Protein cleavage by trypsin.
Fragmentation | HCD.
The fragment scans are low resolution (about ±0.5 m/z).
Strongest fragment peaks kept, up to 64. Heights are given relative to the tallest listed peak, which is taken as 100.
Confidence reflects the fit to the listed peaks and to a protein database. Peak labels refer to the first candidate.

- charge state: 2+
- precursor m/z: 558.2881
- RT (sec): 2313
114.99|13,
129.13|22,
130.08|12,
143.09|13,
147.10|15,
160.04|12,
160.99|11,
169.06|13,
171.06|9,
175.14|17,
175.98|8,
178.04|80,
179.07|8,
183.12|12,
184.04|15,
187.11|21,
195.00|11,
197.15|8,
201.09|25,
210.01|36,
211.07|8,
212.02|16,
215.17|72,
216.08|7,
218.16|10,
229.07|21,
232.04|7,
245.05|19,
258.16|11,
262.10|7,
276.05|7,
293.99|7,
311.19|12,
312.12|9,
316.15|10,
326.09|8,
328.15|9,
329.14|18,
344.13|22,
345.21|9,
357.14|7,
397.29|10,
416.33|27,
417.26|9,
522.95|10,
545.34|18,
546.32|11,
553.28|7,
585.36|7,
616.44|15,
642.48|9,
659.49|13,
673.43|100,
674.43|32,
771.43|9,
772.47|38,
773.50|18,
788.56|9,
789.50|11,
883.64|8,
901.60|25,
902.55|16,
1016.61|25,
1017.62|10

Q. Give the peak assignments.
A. y1 +R = 175.14, y4 +ALG = 416.33, y5 +E = 545.34, y6 +A = 616.44, y7 +G = 673.43, y8 +V = 772.47, y9 +E = 901.60, y10 +D = 1016.61, b2 +VD = 215.17, b3 +E = 344.13, b8 = 771.43, y9-18 = 883.64, b2-18 = 197.15, b6-18 = 553.28, a2 = 187.11, a3 = 316.15, y4 isotope = 417.26, y7 isotope = 674.43, y8 isotope = 773.50, y9 isotope = 902.55, y10 isotope = 1017.62

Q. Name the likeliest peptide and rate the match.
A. VDEVGAEALGR, probability 99%

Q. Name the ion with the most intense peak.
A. Ion y7 is the peak at m/z 673.43: the last 7 residues (GAEALGR), charge 1+.